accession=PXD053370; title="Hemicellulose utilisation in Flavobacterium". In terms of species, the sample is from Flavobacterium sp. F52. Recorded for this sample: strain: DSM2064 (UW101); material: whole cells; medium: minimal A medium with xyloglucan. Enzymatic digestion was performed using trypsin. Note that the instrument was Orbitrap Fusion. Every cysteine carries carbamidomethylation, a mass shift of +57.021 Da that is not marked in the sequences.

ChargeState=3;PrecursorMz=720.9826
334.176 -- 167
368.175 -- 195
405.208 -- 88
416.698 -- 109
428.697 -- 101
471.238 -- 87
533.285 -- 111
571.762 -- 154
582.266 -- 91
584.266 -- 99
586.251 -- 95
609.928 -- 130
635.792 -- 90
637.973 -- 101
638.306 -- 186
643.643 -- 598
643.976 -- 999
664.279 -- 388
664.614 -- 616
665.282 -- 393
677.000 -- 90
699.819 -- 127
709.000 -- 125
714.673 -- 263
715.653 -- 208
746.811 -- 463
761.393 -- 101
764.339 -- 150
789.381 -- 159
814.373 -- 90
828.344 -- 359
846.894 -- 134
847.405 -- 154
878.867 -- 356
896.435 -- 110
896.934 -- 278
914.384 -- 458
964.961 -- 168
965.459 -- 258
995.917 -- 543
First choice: GIYATYYHGGMDQDERER, probability 0.90
Chemical formula: C92H133N27O32S
Error: -3.3 ppm
Explained intensity: 44%
Bonds covered: 6 of 17
Observed mass: 2159.926 Da
Annotation:
b3 334.176
b4 405.208
y6 2+ 416.698
y15 3+ 609.928
y16 3+ 664.279
y16 3+ 13C 664.614
b12 2+ 665.282
y12 2+ 746.811
b7-H2O 814.373
y13 2+ 828.344
y14 2+ 878.867
y15 2+ 914.384
y16 2+ 995.917
Probable second peptide in the scan: MVHVDHHLGDQQEVMLNR, charge 3, m/z 720.01; its peaks: b3 368.175, y4 533.285, b5 582.266, y6 761.393